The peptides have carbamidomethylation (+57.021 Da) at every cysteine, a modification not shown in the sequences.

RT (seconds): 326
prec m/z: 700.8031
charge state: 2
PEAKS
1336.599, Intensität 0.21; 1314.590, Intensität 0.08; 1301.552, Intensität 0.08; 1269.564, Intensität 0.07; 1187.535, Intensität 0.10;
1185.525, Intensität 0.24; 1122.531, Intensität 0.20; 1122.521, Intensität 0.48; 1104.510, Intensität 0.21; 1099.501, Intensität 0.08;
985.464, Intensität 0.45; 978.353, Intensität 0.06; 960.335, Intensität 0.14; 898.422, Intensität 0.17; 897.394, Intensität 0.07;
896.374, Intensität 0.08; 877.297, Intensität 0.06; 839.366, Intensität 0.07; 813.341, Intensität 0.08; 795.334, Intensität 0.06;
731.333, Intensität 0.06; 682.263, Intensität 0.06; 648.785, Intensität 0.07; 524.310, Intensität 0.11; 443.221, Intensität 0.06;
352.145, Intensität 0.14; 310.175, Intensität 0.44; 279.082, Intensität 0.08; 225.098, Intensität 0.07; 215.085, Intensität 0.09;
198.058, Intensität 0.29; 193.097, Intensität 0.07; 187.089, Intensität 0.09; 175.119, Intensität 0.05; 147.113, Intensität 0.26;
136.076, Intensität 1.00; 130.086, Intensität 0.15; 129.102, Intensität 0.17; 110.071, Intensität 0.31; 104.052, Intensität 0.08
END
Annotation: 104.05 (imm M) | 110.07 (imm H) | 129.10 (y1-H2O) | 130.09 (y1-NH3) | 136.08 (imm Y) | 147.11 (y1) | 215.09 (b2-CH4SO) | 225.10 (internal HS) | 279.08 (b2) | 310.18 (y2) | 352.15 (b3-CH4SO) | 524.31 (y4) | 877.30 (b7) | 960.34 (b8-H2O) | 978.35 (b8) | 985.46 (y8) | 1104.51 (y9-H2O) | 1122.52 (y9) | 1269.56 (y10)
Possible identities:
1. MM[Oxidation]HSNMETLYK (0.90)
2. M[Oxidation]MHSNMETLYK (0.10)
PTMs: oxidation on M2 | Formula: C58H93N15O19S3 | Monoisotopic mass: 1399.5934 Da | Mass error: -1.3 ppm | Bonds covered: 7 of 10 | Residues the ladder does not order: S4-E7

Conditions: The peptides come from proteins digested with trypsin. The instrument used was Orbitrap Fusion Lumos.